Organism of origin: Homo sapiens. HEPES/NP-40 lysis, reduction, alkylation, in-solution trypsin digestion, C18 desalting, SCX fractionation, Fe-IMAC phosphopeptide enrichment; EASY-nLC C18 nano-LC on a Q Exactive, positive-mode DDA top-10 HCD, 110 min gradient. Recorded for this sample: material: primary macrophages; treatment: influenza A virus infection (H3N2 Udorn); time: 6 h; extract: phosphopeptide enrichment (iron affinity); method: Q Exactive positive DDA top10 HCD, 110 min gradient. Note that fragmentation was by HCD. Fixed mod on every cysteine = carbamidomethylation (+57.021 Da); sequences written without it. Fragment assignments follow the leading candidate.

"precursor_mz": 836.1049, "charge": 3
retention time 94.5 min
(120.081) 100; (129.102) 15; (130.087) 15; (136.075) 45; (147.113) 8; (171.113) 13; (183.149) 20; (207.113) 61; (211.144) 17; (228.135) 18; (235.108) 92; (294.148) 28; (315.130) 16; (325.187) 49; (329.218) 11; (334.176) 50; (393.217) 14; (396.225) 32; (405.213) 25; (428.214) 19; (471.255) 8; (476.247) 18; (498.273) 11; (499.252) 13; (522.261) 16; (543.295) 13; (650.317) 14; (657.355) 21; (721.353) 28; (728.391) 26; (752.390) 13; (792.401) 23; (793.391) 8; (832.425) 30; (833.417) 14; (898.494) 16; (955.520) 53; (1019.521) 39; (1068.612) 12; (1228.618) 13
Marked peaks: 147.11: y1 +K, 294.15: y2 +M[+15.9949], 393.22: y3 +V, 522.26: y4 +E, 650.32: y5 +Q, 721.35: y6 +A, 792.40: y7 +A, 1019.52: y10 +GGL, 235.11: b2 +AY, 334.18: b3 +V, 405.21: b4 +A, 476.25: b5 +A, 832.43: b9, 129.10: y1-H2O, 130.09: y1-NH3, 329.22: y3-CH4SO, 657.36: y6-CH4SO, 728.39: y7-CH4SO, 898.49: y9-CH4SO, 955.52: y10-CH4SO, 207.11: a2, 171.11: int(VA), 183.15: int(PI-CO), 211.14: int(PI), 228.14: int(IN), 315.13: int(AAGD), 325.19: int(PIN), 396.23: int(APIN), 428.21: int(AQEV), 543.30: int(PINAF), 120.08: immonium F, 136.08: immonium Y
Best hit: AYVAAGDLAPINAFIGGLAAQEVM[+15.9949]K
Probability: 99%
Chemical formula: C113H180N28O34S
Calculated monoisotopic mass: 2505.2937 Da
Protein: Ubiquitin-like modifier-activating enzyme 1 (UBA1, P22314)
Position in protein: 387-411
Protein's organism: Homo sapiens
Neutral mass: 2505.293 Da